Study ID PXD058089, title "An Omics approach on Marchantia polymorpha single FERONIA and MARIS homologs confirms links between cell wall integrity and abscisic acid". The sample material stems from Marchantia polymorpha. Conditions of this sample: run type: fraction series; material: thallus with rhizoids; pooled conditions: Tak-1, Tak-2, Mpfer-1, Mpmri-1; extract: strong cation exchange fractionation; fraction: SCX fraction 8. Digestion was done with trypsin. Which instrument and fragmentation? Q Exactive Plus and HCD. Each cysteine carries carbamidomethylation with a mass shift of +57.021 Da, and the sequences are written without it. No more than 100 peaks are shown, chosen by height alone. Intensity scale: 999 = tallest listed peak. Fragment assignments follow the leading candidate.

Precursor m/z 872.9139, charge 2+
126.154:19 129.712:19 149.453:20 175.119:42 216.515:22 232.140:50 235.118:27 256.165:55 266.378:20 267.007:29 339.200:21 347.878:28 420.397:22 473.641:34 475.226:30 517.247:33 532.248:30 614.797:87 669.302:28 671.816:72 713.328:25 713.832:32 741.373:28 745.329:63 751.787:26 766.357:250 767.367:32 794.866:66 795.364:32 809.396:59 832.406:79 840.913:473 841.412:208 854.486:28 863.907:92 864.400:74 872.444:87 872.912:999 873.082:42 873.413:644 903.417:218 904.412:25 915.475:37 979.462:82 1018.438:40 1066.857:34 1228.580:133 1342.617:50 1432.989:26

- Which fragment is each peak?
  175.119 y1 +R; 232.140 y2 +G; 475.226 y5 +GGE; 532.248 y6 +G; 669.302 y7 +H; 766.357 y8 +P; 903.417 y9 +H; 1018.438 y10 +D; 1228.580 y12 +PI; 614.797 y12^2+; 1342.617 y13 +N; 671.816 y13^2+; 745.329 y14^2+ +M[+15.9949]; 794.866 y15^2+ +V; 256.165 b3 +GVV; 517.247 b5 +M[+15.9949]N; 979.462 b9; 713.328 y14-CH4SO^2+; 339.200 b4-CH4SO; 840.913 parent-CH4SO^2+; 863.907 parent-H2O^2+; 872.912 parent^2+; 235.118 int. HP; 713.832 y14-CH4SO^2+ isotope; 795.364 y15^2+ isotope; 841.412 parent-CH4SO^2+ isotope; 873.413 parent^2+ isotope; 904.412 y9 isotope

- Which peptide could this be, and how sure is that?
  GVVM[+15.9949]NPIDHPHGGGEGR
Confidence in the match: almost certain

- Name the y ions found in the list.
  y1, y2, y5, y6, y7, y8, y9, y10, y12, y13, y14 and y15.